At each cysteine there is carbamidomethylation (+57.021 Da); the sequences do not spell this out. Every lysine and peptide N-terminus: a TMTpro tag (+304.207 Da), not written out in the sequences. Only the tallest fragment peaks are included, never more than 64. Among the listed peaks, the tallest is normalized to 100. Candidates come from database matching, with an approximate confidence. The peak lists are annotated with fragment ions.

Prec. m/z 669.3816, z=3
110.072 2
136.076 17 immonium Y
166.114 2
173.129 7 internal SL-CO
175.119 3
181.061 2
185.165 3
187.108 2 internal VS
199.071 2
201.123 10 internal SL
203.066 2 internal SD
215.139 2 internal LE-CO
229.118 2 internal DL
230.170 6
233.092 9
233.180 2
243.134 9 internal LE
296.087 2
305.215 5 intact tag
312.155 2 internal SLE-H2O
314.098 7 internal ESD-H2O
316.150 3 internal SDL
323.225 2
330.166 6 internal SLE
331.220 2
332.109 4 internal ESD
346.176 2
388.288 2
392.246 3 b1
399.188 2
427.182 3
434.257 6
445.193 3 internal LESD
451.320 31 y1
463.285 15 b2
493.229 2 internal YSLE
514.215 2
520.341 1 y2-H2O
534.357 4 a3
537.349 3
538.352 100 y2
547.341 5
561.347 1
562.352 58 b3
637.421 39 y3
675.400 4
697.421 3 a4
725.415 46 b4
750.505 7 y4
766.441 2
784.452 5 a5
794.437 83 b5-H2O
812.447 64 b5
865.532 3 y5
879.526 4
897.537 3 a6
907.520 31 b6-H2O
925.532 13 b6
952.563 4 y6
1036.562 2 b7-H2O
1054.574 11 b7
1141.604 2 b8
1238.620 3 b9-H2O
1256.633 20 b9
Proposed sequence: SAVYSLESDLVSK, firm, 99%
Formula: C77[13C]14H150N16[15N]4O29
Matched intensity: 90%
Protein: Myomesin-1-like (LOC103061972, A0A9F2QWU4)
Species: Python bivittatus
Measured neutral mass: 2005.123 Da
Order not shown by the fragments: none

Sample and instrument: Derived from Python bivittatus. Experimental condition: material: heart ventricle tissue; mixed: pooled feeding timepoints (TMT multiplex). Proteins were proteolysed with trypsin. Instrument of acquisition: Q Exactive HF-X. Note that fragments of known charge are reported as if singly charged.